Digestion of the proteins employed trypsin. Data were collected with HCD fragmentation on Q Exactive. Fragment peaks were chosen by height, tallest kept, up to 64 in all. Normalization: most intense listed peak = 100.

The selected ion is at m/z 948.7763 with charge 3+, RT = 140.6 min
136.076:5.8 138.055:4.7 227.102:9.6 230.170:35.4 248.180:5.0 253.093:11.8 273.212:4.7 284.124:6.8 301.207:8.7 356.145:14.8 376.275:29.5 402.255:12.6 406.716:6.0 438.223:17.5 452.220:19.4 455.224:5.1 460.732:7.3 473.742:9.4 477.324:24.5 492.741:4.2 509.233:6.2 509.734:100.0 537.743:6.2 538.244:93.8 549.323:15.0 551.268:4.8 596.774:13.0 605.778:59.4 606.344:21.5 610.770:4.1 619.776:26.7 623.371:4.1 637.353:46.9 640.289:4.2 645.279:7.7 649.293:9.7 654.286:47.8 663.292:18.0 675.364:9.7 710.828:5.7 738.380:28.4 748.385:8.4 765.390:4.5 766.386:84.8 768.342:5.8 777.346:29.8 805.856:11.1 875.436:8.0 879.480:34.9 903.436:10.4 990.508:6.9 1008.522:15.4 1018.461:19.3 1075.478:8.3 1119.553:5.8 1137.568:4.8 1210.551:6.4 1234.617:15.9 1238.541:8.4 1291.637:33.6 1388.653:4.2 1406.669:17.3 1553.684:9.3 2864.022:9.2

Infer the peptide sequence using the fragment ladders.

Precursor neutral mass is 2843.307 Da (m/z 948.7763, charge state 3+).

y ladder as read from the C-terminus, with water plus a proton (19.018) as the base:
y1 376.275: +357.257 = K(+229.16)
y2 477.324: +101.049 = T
y3 637.353: +160.029 = C(+57.02)
y5 879.480: +242.127 = maybe E + L/I; order not shown
y6 1008.522: +129.042 = E
y7 1137.568: +129.046 = E
y8 1234.617: +97.049 = P
y9 1291.637: +57.020 = G
y10 1406.669: +115.032 = D
What remains between the final y ion and the whole peptide (MH+)? 1437.65 = an unassigned stretch

Take a proton (1.007) as the start and read the b series from the N-terminus:
b1 301.207: +300.200 = A with the terminal +229.16
b2 402.255: +101.048 = T
b3 549.323: +147.068 = F
b4 606.344: +57.021 = G
b6 903.436: +297.092 = maybe C(+57.02) + H; order not shown
b7 1018.461: +115.025 = D
b8 1075.478: +57.017 = G
b9 1238.541: +163.063 = Y
b 1553.684: +315.143 = an unassigned stretch

Given the precursor mass, the b ion at 1238.541 and the y ion at 1406.669 break bonds that are 200.11 apart: maybe L/I + S, or T + V; order not shown

What the steps support is (tmt)-ATFG[297.092 Da]DGY[200.11 Da]DGPEE[242.127 Da]C(cam)TK(tmt); they leave the rest open.

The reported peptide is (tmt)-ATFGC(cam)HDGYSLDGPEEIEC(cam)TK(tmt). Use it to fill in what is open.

C(cam)H weighs 297.090, for the gap of 297.092.
SL weighs 200.116, for the gap of 200.11.
IE weighs 242.127, for the gap of 242.127.
The peptide's calculated mass is 2843.315 Da.

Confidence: 0.99
Assignments: y1 = 376.28, y2 = 477.32, y3 = 637.35, y5 = 879.48, y6 = 1008.52, y7 = 1137.57, y8 = 1234.62, y9 = 1291.64, y10 = 1406.67, b1 = 301.21, b2 = 402.26, b3 = 549.32, b4 = 606.34, b6 = 903.44, b6 2+ = 452.22, b7 = 1018.46, b7 2+ = 509.73, b8 = 1075.48, b8 2+ = 538.24, b9 = 1238.54, b9 2+ = 619.78, b10 2+ = 663.29, b12 = 1553.68, b12 2+ = 777.35, b13 2+ = 805.86, y4-H2O = 748.39, y6-H2O = 990.51, y7-H2O = 1119.55, y10-H2O = 1388.65, b9-H2O 2+ = 610.77, b10-H2O 2+ = 654.29, b11-H2O 2+ = 710.83, b12-H2O 2+ = 768.34, a1 = 273.21, a6 = 875.44, a9 = 1210.55, PE internal = 227.10, HD internal = 253.09, GPE internal = 284.12, PEE internal = 356.15, immonium Y = 136.08, tag ion = 230.17